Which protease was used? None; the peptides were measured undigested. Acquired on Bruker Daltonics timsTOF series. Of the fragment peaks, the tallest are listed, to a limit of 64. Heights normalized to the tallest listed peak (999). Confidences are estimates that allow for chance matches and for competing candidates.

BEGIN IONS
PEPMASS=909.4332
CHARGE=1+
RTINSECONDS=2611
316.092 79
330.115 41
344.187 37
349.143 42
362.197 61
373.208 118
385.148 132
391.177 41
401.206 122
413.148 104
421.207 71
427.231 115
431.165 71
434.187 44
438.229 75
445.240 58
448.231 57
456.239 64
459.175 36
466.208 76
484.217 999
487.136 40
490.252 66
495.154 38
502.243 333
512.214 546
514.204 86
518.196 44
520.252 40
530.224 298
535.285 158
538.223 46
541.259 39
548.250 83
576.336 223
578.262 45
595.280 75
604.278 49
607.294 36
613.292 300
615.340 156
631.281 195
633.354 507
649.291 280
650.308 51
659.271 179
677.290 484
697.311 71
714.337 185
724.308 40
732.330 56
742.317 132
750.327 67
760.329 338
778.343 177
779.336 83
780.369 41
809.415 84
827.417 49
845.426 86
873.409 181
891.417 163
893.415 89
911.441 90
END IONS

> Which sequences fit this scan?
1) EM[Oxidation]GPVFTL | confident

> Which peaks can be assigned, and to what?
b5-H2O (512.214), y6 (633.354), b6 (677.290), b7-H2O (760.329), b6-CH4SO (613.292), b5 (530.224), a6 (649.291), y5 (576.336), b7-CH4SO (714.337), b6-H2O (659.271), b7 (778.343), precursor-H2O (891.417), y6-H2O (615.340), b4-H2O (413.148), precursor-CH4SO (845.426), b7 13C (779.336), b4 (431.165), int. PVFT (445.240)